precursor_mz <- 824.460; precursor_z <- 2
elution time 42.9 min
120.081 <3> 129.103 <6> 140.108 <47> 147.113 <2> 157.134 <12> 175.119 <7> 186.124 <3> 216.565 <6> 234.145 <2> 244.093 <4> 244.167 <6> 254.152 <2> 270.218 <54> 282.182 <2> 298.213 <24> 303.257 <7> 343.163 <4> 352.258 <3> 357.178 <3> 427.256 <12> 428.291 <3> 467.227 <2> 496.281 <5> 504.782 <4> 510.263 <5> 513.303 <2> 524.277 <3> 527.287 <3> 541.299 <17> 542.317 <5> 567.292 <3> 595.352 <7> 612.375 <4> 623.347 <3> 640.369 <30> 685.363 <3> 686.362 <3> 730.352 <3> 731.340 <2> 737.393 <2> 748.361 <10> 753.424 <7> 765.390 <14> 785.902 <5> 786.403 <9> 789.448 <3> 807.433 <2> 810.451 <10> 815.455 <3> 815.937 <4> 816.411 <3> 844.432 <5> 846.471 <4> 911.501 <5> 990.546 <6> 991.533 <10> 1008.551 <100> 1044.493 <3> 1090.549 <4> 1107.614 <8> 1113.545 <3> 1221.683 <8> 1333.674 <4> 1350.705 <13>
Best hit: K[Propionyl]IENVPTGPNNK[Propionyl]PK (high)
Chemical formula: C73H122N20O23 | Bonds covered: 10 of 13 | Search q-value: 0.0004 | Protein: Peptidyl-prolyl cis-trans isomerase H (PPIH, O43447) | Organism: Homo sapiens
Explained peaks: 1008.551 (y9); 270.218 (a2); 640.369 (b5); 298.213 (b2); 541.299 (b4); 1350.705 (y12); 427.256 (b3); 157.134 (a1); 991.533 (y9-NH3); 810.451 (y7); 1107.614 (y10); 753.424 (y6); 129.103 (y1-H2O); 990.546 (y9-H2O); 244.167 (y2); 911.501 (y8); 612.375 (a5); 1333.674 (y12-NH3); 504.782 (y9^2); 343.163 (internal ENV); 244.093 (internal EN); 357.178 (internal IEN); 815.455 (precursor-H2O^2); 623.347 (b5-NH3); 428.291 (y3); 524.277 (b4-NH3); 147.113 (y1); 513.303 (a4); 282.182 (internal K[Propionyl]P); 467.227 (internal PTGPN)

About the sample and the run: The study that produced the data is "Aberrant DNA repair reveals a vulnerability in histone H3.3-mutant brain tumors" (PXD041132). Sample species: Homo sapiens. Experimental condition: strain: U2OS; material: cells (histone gel bands from total extract). The proteins were cleaved with trypsin. Note that the data were acquired on Q Exactive HF with HCD fragmentation.